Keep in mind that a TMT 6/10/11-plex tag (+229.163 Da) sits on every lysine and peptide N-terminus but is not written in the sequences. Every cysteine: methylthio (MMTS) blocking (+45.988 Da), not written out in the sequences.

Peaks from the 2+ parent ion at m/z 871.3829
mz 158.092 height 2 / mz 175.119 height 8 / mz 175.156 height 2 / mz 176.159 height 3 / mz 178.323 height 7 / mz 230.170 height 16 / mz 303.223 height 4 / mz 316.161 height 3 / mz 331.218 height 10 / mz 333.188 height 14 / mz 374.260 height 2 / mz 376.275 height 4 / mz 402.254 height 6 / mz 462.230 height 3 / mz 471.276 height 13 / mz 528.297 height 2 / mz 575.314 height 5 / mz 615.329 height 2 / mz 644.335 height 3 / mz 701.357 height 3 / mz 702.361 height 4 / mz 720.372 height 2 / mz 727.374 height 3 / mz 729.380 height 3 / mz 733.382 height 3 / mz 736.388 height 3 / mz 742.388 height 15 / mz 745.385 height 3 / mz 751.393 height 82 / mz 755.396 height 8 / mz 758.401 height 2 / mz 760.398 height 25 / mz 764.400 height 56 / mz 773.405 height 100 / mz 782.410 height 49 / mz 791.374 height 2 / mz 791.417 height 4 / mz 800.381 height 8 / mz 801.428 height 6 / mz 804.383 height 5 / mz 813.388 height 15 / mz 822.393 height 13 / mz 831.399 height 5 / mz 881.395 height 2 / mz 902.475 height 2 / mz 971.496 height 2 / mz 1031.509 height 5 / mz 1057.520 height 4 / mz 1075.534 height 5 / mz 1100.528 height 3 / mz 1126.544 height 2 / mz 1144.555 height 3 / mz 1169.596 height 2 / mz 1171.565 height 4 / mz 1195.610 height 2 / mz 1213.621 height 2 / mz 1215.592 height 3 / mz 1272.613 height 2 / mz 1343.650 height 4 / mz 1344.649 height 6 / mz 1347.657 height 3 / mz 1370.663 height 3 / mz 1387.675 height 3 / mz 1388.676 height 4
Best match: TAS[+79.9663]GSSVTS[+79.9663]LEGTR
Conf.: 98%
Modifications: phosphorylation on S3 and phosphorylation on S9 | Chemical formula: C61[13C]4H115N18[15N]O32P2 | Theoretical neutral mass: 1740.7535 Da | Error: -1.3 ppm | Share of listed intensity explained: 22% | From protein: Protein NDRG1 (Ndrg1, Q62433) | Protein positions: 328-341 | Neutral mass: 1740.751 Da
Identified fragments:
mz 158.092 height 2 label y1-NH3 / mz 175.119 height 8 label y1 / mz 175.156 height 2 label ? / mz 176.159 height 3 label ? / mz 178.323 height 7 label ? / mz 230.170 height 16 label tag ion / mz 303.223 height 4 label a1 / mz 316.161 height 3 label y3-NH3 / mz 331.218 height 10 label b1 / mz 333.188 height 14 label y3 / mz 374.260 height 2 label a2 / mz 376.275 height 4 label ? / mz 402.254 height 6 label b2 / mz 462.230 height 3 label y4 / mz 471.276 height 13 label b3-H3PO4 / mz 528.297 height 2 label b4-H3PO4 / mz 575.314 height 5 label y5 / mz 615.329 height 2 label b5-H3PO4 / mz 644.335 height 3 label y6-H3PO4 / mz 701.357 height 3 label ? / mz 702.361 height 4 label b6-H3PO4 / mz 720.372 height 2 label ? / mz 727.374 height 3 label ? / mz 729.380 height 3 label ? / mz 733.382 height 3 label ? / mz 736.388 height 3 label ? / mz 742.388 height 15 label ? / mz 745.385 height 3 label y7-H3PO4 / mz 751.393 height 82 label ? / mz 755.396 height 8 label ? / mz 758.401 height 2 label ? / mz 760.398 height 25 label ? / mz 764.400 height 56 label ? / mz 773.405 height 100 label ? / mz 782.410 height 49 label ? / mz 791.374 height 2 label ? / mz 791.417 height 4 label ? / mz 800.381 height 8 label ? / mz 801.428 height 6 label b7-H3PO4 / mz 804.383 height 5 label ? / mz 813.388 height 15 label ? / mz 822.393 height 13 label parent-H3PO4 2+ / mz 831.399 height 5 label ? / mz 881.395 height 2 label b7-H2O / mz 902.475 height 2 label b8-H3PO4 / mz 971.496 height 2 label ? / mz 1031.509 height 5 label ? / mz 1057.520 height 4 label ? / mz 1075.534 height 5 label y11-H3PO4 / mz 1100.528 height 3 label ? / mz 1126.544 height 2 label ? / mz 1144.555 height 3 label ? / mz 1169.596 height 2 label ? / mz 1171.565 height 4 label ? / mz 1195.610 height 2 label ? / mz 1213.621 height 2 label ? / mz 1215.592 height 3 label ? / mz 1272.613 height 2 label ? / mz 1343.650 height 4 label ? / mz 1344.649 height 6 label ? / mz 1347.657 height 3 label ? / mz 1370.663 height 3 label ? / mz 1387.675 height 3 label ? / mz 1388.676 height 4 label ?

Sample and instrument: Origin (species): Mus musculus. Sample details: strain: C57BL/6J; material: quadriceps muscle; extract: TiO2 phosphopeptide enrichment (acetyl-lysine flow-through); sex: female; mixed groups: young, aged, aged + Corylin, pooled reference. Protein digestion was performed with trypsin. Measured on Orbitrap Fusion Lumos.